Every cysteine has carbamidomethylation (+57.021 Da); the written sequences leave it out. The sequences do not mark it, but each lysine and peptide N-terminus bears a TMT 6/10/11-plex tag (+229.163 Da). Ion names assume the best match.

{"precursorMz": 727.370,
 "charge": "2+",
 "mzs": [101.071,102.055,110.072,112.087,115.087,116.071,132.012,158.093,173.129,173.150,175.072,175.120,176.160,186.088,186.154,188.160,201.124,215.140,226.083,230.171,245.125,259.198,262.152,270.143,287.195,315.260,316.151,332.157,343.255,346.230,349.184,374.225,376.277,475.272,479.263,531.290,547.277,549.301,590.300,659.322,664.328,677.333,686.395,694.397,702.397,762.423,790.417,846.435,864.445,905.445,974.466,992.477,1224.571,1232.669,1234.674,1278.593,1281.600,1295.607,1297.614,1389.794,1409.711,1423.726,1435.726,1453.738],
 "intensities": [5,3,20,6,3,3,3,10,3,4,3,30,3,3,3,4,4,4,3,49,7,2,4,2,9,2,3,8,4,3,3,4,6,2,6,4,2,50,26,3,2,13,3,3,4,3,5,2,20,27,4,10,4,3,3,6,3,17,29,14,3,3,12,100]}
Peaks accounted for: y1 = 175.120, y2 = 262.152, y3 = 349.184, y5 = 549.301, y6 = 664.328, y8 = 864.445, b1 = 287.195, b2 = 374.225, b3 = 475.272, b4 = 590.300, b5 = 677.333, b6 = 790.417, b7 = 905.445, b8 = 992.477, y1-NH3 = 158.093, y2-NH3 = 245.125, y3-NH3 = 332.157, y5-H2O = 531.290, y8-H2O = 846.435, b5-H2O = 659.322, b8-H2O = 974.466, a1 = 259.198, a2 = 346.230, a6 = 762.423, prec = 1453.738, int(SL-CO) = 173.129, int(SS) = 175.072, int(SL) = 201.124, int(DSL) = 316.151, immonium R-NH3 = 112.087, cleaved tag = 230.171
Candidate: GSTDSLDSLSSR (almost certain)
Mods: only the fixed ones; Monoisotopic mass: 1452.7259 Da; Explained intensity: 69%; Cleavages seen: 11 of 11; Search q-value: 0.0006; Protein: Neurabin-1 (PPP1R9A, Q9ULJ8); Taxon: Homo sapiens

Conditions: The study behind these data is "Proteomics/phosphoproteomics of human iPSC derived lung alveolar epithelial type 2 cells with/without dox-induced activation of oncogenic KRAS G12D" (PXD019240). Species: Homo sapiens. Tryptic digestion, TMT 10-plex labelling of eight samples, pooling, basic reversed-phase HPLC into 12 fractions; each fraction analysed directly for proteome and after phosphopeptide enrichment; HCD on Q Exactive HF-X; MaxQuant/Andromeda peak lists. Digestion of the proteins employed trypsin. Which instrument? Q Exactive HF-X. Fragment peaks have been charge-reduced to 1+ wherever their charge could be determined.